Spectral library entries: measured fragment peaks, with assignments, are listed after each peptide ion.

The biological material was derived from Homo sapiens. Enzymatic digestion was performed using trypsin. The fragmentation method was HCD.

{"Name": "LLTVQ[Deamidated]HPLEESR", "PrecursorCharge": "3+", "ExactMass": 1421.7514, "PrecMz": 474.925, "peaks": [[102.055,7,"imm(E)"],[110.072,39,"imm(H)"],[120.081,7],[129.102,6],[143.118,9],[173.128,33,"TV-28 internal"],[175.119,5,"y(1)"],[199.180,86,"a(2)"],[201.123,16,"TV internal"],[221.103,5],[227.175,25,"b(2)"],[229.155,13],[239.095,6],[249.098,10],[262.151,23,"y(2)"],[267.108,14,"Q[Deamidated]H internal"],[365.690,14,"y(6)^2"],[369.121,8],[390.237,5],[425.215,10,"y(7)-18^2"],[434.219,21,"y(7)^2"],[439.230,8],[467.224,12,"TVQ[Deamidated]H internal"],[489.736,12,"y(8)-18^2"],[498.744,9,"y(8)^2"],[520.235,6,"y(4)"],[530.344,9],[548.274,11,"y(9)^2"],[598.303,7],[598.798,58,"y(10)^2"],[603.789,8],[633.321,12,"y(5)"],[646.336,7,"y(11)-18^2"],[646.835,10,"y(11)-18^2 13C"],[655.341,10,"y(11)^2"],[655.841,17],[730.372,100,"y(6)"],[781.404,6],[867.436,13,"y(7)"],[996.472,12,"y(8)"]]}
Probability correct: 99%

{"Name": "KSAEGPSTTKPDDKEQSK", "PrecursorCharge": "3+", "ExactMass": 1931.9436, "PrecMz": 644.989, "peaks": [[129.096,8],[129.101,96,"y(1)-18"],[129.105,36],[129.108,6],[147.111,10,"y(1)"],[216.132,9,"b(2)"],[230.147,11],[234.142,13,"y(2)"],[317.190,6],[328.114,6,"PDD internal"],[345.174,7,"y(3)-17"],[362.204,7,"y(3)"],[416.213,7,"b(4)"],[432.221,7],[456.208,10,"b(5)-17"],[473.235,10,"b(5)"],[473.728,22,"y(8)^2"],[487.262,10],[491.247,11,"y(4)"],[515.284,6,"PSTTK internal"],[602.289,8,"y(17)^3"],[619.341,14,"y(5)"],[639.313,12,"precursor-17^3"],[713.307,12,"PDDKEQ internal"],[730.865,7,"y(13)^2"],[734.369,17,"y(6)"],[740.359,7,"b(8)-18"],[758.367,9,"b(8)"],[759.375,17,"y(14)^2"],[800.339,7],[823.900,6,"y(15)^2"],[841.408,14,"b(9)-18"],[849.395,13,"y(7)"],[859.417,30,"b(9)"],[893.927,7,"b(17)^2"],[902.932,33,"y(17)^2"],[928.439,10,"y(8)-18"],[946.448,100,"y(8)"],[987.508,7,"b(10)"],[1074.543,11,"y(9)"]]}
Probability correct: 99%